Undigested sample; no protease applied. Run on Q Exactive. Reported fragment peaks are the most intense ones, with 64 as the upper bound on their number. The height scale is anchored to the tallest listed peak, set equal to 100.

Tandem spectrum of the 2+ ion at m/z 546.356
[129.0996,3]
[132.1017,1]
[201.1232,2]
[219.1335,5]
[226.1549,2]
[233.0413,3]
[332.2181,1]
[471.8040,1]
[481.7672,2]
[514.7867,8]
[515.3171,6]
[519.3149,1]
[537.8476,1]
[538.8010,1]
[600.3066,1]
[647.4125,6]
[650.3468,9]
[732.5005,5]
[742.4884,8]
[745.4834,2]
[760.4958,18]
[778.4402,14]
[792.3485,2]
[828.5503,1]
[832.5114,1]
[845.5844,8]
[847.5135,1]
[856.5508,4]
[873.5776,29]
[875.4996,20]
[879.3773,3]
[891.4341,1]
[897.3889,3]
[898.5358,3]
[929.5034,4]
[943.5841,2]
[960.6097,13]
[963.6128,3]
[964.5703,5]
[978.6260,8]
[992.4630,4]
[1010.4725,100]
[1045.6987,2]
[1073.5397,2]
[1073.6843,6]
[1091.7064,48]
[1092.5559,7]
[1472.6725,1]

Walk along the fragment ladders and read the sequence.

Converting the precursor at m/z 546.356 (2+) to neutral mass gives 1090.697 Da.

Series: y; read from: C-terminus; start: water plus a proton (19.018):
y1 132.1017: +113.0839 = L/I
y2 219.1335: +87.0318 = S
y3 332.2181: +113.0846 = L/I
y(n) 963.6128: +631.3947 = a gap (residues unknown)
What remains between the final y ion and the whole peptide (MH+)? 128.09 = K

b series, read from the N-terminus, starting from a proton (1.007):
b2 226.1549: +225.1476 = perhaps K + P (order unknown)
b4 519.3149: +293.1600 = perhaps H + R (order unknown)
b5 647.4125: +128.0976 = K
b6 760.4958: +113.0833 = L/I
b7 873.5776: +113.0818 = L/I
b8 960.6097: +87.0321 = S
Step from the last b ion to MH+ less water: 113.08 = L/I

Given the precursor mass, the b ion at 226.1549 and the y ion at 963.6128 break bonds that are 97.06 apart: P

That gives KP<293.1600>KLLSL; these steps do not settle the rest. Each L may be isoleucine.

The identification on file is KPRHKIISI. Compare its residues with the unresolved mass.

Gap 293.1600 -> RH (293.160)
The whole peptide comes to 1090.697 Da, against 1090.697 measured.

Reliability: confident
Labelled peaks:
- parent, 1091.7064
- b7, 873.5776
- b6, 760.4958
- b8, 960.6097
- b6-18, 742.4884
- a7, 845.5844
- b5, 647.4125
- y2, 219.1335
- a6, 732.5005
- b7-17, 856.5508
- y8, 963.6128
- b8-17, 943.5841
- PRHKII internal, 745.4834
- y2-18, 201.1232
- b2, 226.1549
- b4, 519.3149
- b8-18^2, 471.8040
- parent-17^2, 537.8476
- y1, 132.1017
- y3, 332.2181